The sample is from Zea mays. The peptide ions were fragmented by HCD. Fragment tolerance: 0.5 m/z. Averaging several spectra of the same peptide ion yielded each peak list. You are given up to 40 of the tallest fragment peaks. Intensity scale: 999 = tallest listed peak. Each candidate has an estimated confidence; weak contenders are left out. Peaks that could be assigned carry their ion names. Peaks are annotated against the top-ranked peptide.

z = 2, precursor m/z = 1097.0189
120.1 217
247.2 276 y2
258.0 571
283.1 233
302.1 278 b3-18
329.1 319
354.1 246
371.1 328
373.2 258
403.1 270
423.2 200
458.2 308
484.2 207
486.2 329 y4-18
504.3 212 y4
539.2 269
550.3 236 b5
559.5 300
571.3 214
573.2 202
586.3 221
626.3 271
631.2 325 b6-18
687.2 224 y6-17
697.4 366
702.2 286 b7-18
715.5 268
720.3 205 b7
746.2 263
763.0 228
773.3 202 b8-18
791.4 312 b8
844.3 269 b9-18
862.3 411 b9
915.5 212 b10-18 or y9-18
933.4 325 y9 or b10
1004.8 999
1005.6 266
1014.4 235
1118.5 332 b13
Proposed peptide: FTADDVAAAAGGAAATGASLQEID, probability 90%
Mods: none; Calculated mass: 2192.0233 Da; Bond coverage: 7 of 23; Order taken from the database: F1-D5, V6-A7, A10-A13, A14-L20, Q21-E22, I23-D24